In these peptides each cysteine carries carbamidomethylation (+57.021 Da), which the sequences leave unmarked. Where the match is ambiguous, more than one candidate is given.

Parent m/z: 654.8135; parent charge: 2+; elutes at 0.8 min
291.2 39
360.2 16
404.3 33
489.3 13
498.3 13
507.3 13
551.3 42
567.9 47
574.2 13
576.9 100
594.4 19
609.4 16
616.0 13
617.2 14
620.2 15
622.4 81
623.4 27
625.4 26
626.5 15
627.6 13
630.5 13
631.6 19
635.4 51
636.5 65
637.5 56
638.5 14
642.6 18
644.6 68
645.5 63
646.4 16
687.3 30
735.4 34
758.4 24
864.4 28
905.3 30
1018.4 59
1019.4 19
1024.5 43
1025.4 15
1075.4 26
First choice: GVQCELAM(+15.99)IGSK
Confidence: high
Mods: oxidation on M8
Chemical formula: C53H93N15O19S2
Monoisotopic mass: 1307.6214 Da
Backbone bonds with an ion: 9 of 11
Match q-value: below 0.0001
Order taken from the database: G1-V2, S11-K12
Marked peaks:
291.2 39 y3
360.2 16 ?
404.3 33 y4
489.3 13 ?
498.3 13 ?
507.3 13 ?
551.3 42 y5
567.9 47 ?
574.2 13 b5
576.9 100 y10++
594.4 19 ?
609.4 16 ?
616.0 13 ?
617.2 14 ?
620.2 15 ?
622.4 81 y6
623.4 27 y6 isotope
625.4 26 ?
626.5 15 ?
627.6 13 ?
630.5 13 ?
631.6 19 ?
635.4 51 ?
636.5 65 ?
637.5 56 ?
638.5 14 ?
642.6 18 ?
644.6 68 ?
645.5 63 ?
646.4 16 ?
687.3 30 b6
735.4 34 y7
758.4 24 b7
864.4 28 y8
905.3 30 b8
1018.4 59 b9
1019.4 19 b9 isotope
1024.5 43 y9
1025.4 15 y9 isotope
1075.4 26 b10

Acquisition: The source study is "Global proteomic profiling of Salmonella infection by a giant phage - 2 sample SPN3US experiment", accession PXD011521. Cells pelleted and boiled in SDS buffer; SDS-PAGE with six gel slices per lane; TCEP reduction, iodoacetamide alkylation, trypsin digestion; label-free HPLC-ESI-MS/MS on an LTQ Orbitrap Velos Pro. The peptides result from digestion with trypsin. Spectrometer: LTQ Orbitrap Velos. Fragment masses are of low resolution, good to about 0.5 m/z.